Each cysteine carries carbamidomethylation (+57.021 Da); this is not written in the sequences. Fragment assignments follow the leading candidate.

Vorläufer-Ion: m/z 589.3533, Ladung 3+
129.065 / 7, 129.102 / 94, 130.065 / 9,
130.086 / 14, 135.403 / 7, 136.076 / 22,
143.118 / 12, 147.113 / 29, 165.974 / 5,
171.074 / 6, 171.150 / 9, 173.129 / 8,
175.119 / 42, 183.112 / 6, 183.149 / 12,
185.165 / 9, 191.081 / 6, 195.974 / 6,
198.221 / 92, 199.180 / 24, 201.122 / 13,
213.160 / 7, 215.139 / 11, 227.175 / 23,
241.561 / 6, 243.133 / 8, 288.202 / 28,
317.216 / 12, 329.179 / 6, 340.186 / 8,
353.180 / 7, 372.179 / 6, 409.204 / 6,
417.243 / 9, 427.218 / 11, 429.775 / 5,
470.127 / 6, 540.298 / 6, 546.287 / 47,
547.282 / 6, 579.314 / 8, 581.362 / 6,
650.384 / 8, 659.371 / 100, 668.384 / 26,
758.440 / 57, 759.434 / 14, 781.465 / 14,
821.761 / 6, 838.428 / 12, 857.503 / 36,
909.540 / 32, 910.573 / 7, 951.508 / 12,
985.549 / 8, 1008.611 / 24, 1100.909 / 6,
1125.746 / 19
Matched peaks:
y1 +R 175.119
y2 +L 288.202
y3 +E 417.243
y4 +E 546.287
y5 +L 659.371
y6 +V 758.440
y7 +V 857.503
b5 581.362
b8 +SIQ 909.540
b9 +V 1008.611
b6-18 650.384
internal SIQ 329.179
internal PLE 340.186
internal PLES 427.218
internal PLESI 540.298
Best candidate: KLPLESIQVVLEELR [very strong]
Mods: none | Elemental formula: C80H140N20O24 | Explained intensity: 40% | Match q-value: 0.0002 | Source protein: Vacuolar protein-sorting-associated protein 25 (VPS25, A0A674GLY9) | Position in protein: 134-148 | Species: Taeniopygia guttata

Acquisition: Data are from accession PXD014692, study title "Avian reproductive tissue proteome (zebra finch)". organism=Taeniopygia guttata. Sample conditions: run type: fraction series; extract: RIPA buffer protein extract, SDS-PAGE in-gel tryptic digest. The sample was digested using trypsin. Acquired on Q Exactive with HCD.